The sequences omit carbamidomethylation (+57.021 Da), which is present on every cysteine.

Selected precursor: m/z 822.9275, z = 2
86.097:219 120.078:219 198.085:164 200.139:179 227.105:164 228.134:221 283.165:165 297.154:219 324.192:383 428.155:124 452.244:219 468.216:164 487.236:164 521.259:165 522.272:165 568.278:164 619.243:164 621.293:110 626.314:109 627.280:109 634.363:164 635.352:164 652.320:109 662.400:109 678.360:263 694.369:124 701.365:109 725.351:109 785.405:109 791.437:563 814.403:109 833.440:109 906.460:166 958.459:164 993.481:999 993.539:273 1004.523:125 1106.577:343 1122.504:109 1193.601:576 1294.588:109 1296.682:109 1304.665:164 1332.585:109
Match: (pyro)-QIVQSISDLNEIFR
Assignment confidence: 99%
Modified residues: cyclisation to pyroglutamate on the N-terminus
Molecular formula: C73H117N19O24
Calculated mass: 1643.8519 Da
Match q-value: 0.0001
Organism: Homo sapiens
Neutral mass: 1643.840 Da
Assignments:
m/z 678.36: y5
m/z 791.44: y6
m/z 906.46: y7
m/z 993.48: y8
m/z 1106.58: y9
m/z 1193.60: y10
m/z 324.19: b3
m/z 452.24: b4
m/z 1304.67: y11-NH3
m/z 652.32: y11-H2O^2+
m/z 521.26: b5-H2O
m/z 634.36: b6-H2O
m/z 635.35: b6-NH3
m/z 814.40: precursor-NH3^2+
m/z 200.14: int VQ-CO
m/z 228.13: int VQ
m/z 86.10: imm L/I
m/z 120.08: imm F

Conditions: Derived from Homo sapiens. The sample was digested using trypsin. The mass spectrometer used for acquisition was TripleTOF 5600.